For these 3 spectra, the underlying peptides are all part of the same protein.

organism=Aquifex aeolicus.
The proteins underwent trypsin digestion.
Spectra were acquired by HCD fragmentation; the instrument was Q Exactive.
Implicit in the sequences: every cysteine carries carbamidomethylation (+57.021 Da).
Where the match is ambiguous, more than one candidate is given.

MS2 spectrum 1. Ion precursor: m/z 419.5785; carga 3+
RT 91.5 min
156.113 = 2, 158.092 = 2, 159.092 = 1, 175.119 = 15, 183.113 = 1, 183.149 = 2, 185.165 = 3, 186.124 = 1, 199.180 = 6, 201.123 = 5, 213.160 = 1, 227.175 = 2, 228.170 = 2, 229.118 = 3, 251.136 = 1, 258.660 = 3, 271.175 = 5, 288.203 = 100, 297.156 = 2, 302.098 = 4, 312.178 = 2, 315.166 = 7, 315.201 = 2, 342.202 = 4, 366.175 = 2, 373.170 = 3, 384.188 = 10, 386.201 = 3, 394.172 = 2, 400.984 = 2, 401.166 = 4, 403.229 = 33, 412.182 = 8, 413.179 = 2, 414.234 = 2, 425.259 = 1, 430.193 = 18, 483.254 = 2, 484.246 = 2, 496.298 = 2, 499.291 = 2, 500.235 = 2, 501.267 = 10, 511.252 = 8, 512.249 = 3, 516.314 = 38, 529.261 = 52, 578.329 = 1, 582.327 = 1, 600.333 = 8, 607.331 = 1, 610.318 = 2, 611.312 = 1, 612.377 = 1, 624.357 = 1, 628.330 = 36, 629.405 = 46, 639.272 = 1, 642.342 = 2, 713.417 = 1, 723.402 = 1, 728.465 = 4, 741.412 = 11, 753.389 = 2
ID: KGEDVVLLDIR, 99%
Marked peaks:
- y2, 288.20
- b5, 529.26
- y4, 516.31
- b6, 628.33
- y3, 403.23
- b4, 430.19
- y1, 175.12
- b7, 741.41
- a5, 501.27
- a6, 600.33
- b4-H2O, 412.18
- b5-H2O, 511.25
- b3, 315.17
- int. LL-CO, 199.18
- y2-NH3, 271.18
- int. LD-CO, 201.12
- int. GEDV, 401.17
- int. GED, 302.10
- int. LLD, 342.20
- y6, 728.47
- int. LD, 229.12
- int. VL-CO, 185.17
- y3-NH3, 386.20
- y4++, 258.66
- b6-H2O, 610.32
- y1-NH3, 158.09
- y4-NH3, 499.29
- y5++, 315.20
- int. LL, 227.18
- b3-H2O, 297.16
- a7, 713.42
- b7-H2O, 723.40
- int. VL, 213.16
- y5-NH3, 612.38
- b2, 186.12

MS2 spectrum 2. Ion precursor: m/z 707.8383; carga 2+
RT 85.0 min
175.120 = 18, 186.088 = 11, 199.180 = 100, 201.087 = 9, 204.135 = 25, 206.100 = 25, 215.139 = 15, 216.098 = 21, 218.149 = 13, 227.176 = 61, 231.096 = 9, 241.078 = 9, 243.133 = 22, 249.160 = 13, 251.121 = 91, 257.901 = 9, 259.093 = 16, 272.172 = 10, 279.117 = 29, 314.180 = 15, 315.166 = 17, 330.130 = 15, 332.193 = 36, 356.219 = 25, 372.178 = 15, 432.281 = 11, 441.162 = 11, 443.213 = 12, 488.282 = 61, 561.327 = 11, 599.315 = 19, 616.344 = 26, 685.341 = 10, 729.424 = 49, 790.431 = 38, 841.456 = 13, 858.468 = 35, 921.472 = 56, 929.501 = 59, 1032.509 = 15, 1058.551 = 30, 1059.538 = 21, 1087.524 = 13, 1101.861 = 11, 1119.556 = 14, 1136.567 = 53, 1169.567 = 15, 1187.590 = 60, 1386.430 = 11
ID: MFSQMTQETLAK, 99%
Marked peaks:
- a2, 251.12
- y8, 921.47
- y10, 1136.57
- y7, 790.43
- b2, 279.12
- y9-NH3, 1032.51
- y10-NH3, 1119.56
- y2, 218.15
- y4, 432.28
- y5, 561.33
Looks chimeric with: LLEEAELQGVQGK/2 at m/z 707.38, with y2 204.14, b2 227.18, y3 332.19, b3 356.22, y5 488.28, y6 616.34, b6 685.34, y7 729.42, y8 858.47, y9 929.50, y10 1058.55, y11 1187.59

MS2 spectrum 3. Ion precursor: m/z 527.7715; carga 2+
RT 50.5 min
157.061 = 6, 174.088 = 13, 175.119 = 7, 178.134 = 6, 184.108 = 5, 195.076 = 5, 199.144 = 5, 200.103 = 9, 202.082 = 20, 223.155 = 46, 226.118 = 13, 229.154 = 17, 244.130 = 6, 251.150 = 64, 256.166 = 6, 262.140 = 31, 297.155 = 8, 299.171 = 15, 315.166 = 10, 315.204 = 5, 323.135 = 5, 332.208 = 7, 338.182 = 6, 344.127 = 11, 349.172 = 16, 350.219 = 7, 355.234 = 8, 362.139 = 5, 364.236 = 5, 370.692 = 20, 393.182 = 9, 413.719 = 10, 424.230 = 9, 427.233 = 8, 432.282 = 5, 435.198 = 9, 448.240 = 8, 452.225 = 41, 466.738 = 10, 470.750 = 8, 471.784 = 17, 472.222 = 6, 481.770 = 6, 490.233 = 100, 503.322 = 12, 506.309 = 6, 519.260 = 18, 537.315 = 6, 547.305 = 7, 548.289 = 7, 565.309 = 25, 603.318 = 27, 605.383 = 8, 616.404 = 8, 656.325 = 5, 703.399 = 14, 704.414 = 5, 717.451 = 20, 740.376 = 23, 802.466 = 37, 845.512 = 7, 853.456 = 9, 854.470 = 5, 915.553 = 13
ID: NSLHIPMDK, 99%
Marked peaks:
- y4, 490.23
- b4, 452.23
- y2, 262.14
- y5, 603.32
- b5, 565.31
- y6, 740.38
- b2, 202.08
- y6++, 370.69
- parent-NH3++, 519.26
- a2, 174.09
- int. PMD, 344.13
- b3, 315.17
- a4, 424.23
- y3, 393.18
- b4-NH3, 435.20
- y7, 853.46
- y8++, 470.75
- y7++, 427.23
- b3-H2O, 297.16
- a5, 537.32
- y4-H2O, 472.22
- y2-H2O, 244.13
- int. SLH, 338.18
- int. LHI, 364.24
Looks chimeric with: HLVGVVVSDK/2 at m/z 526.81, with b2 251.15, y3 349.17, b3 350.22, y4 448.24, b5 506.31, y5 547.31, y7 703.40, y8 802.47, y9 915.55

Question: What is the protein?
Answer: Rhodanese domain-containing protein (aq_1599, O67534).

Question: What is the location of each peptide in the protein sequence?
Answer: MFSQMTQETLAK (35-46), KGEDVVLLDIR (62-72), NSLHIPMDK (86-94).

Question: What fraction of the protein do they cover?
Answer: Covered: 32 of 158 residues = 20%.